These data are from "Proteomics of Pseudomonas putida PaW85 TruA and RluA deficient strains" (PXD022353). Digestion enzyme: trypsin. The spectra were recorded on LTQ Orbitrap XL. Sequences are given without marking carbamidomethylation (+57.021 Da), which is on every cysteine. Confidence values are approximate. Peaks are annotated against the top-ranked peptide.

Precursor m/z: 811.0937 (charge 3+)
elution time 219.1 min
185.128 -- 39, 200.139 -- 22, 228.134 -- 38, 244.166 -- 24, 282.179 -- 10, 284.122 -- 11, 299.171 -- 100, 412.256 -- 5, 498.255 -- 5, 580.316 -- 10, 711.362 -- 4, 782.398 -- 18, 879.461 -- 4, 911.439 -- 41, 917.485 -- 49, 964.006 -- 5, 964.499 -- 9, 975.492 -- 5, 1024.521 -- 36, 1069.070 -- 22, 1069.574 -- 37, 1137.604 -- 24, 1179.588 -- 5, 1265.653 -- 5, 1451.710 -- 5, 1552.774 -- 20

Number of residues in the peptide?
Residues: 23.

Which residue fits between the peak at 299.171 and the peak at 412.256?
Gap: 113.085 | Match: leucine or isoleucine (L/I) | Residue mass: 113.084

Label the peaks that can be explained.
185.13 (b2) | 200.14 (int. LN-CO) | 228.13 (int. LN) | 244.17 (y2) | 282.18 (int. PAL) | 284.12 (int. ADP) | 299.17 (b3) | 412.26 (b4) | 498.26 (int. PALTD) | 580.32 (y5) | 711.36 (y6) | 782.40 (y7) | 911.44 (y8) | 917.49 (y17++) | 1024.52 (y9) | 1137.60 (y10) | 1265.65 (y11) | 1451.71 (y13) | 1552.77 (y14)

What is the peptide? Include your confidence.
ALNLADPALTDAQLIEAMAQHPK
Confidence: 99%

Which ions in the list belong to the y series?
y2, y5, y6, y7, y8, y9, y10, y11, y13, y14 and y17.

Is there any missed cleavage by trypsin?
Missed sites: 0.

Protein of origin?
Arsenate reductase (yfgD, Q88MC8), residues 68 to 90.